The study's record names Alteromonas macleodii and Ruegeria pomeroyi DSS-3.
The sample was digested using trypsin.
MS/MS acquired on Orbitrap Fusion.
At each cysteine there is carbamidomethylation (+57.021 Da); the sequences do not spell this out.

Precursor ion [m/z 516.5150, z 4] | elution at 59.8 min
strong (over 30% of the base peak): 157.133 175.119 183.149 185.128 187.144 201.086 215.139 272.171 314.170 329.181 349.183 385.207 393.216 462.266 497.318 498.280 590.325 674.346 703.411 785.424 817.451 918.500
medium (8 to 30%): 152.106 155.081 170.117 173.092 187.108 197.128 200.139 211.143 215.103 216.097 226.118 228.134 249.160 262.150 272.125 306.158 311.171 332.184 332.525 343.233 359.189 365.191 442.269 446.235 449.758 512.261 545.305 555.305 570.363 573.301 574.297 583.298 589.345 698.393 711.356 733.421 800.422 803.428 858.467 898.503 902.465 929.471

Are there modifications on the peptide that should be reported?
No modification to report.

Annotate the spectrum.
175.119 y1 +R | 272.171 y2 +P | 497.318 y4 +PK | 249.160 y4^2 | 698.393 y6 +SN | 785.424 y7 +S | 393.216 y7^2 | 898.503 y8 +L | 449.758 y8^2 | 498.280 y9^2 +P | 332.525 y9^3 | 555.305 y10^2 +N | 228.134 b3 +VGA | 365.191 b4 +H | 512.261 b5 +F | 583.298 b6 +A | 711.356 b7 +Q | 200.139 a3 | 385.207 internal PLSS

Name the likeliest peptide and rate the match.
VGAHFAQENNPLSSNPKPR
Reliability: 0.99
Other possibilities: none